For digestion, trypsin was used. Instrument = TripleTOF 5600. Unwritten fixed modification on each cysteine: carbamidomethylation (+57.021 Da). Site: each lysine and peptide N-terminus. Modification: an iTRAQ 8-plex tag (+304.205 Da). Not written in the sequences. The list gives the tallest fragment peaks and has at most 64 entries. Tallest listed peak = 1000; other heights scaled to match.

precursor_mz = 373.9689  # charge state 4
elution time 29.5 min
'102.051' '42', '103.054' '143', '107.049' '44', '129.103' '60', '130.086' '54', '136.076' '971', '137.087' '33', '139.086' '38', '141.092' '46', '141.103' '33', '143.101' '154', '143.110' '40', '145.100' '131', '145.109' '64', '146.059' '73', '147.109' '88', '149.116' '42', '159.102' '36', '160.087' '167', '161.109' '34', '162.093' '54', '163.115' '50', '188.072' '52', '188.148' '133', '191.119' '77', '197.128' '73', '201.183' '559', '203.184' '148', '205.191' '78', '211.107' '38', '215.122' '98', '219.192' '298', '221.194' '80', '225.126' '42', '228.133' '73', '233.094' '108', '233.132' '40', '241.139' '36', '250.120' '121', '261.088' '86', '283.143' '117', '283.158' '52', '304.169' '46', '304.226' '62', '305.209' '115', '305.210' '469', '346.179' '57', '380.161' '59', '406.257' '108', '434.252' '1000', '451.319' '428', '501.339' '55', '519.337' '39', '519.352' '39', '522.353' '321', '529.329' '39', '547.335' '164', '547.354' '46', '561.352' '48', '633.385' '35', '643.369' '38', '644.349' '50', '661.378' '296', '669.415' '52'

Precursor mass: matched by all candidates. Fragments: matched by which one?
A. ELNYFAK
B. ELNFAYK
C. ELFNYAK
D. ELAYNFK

A

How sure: very high
Labelled peaks:
ion	m/z
b1+	434.252
immonium Y	136.076
intact tag	305.210
y1+	451.319
y2+	522.353
b3+	661.378
b2+	547.335
a1+	406.257
int(LN)	228.133
y3+	669.415
b3-NH3+	644.349
a2+	519.337
b2-H2O+	529.329
b3-H2O+	643.369
a3+	633.385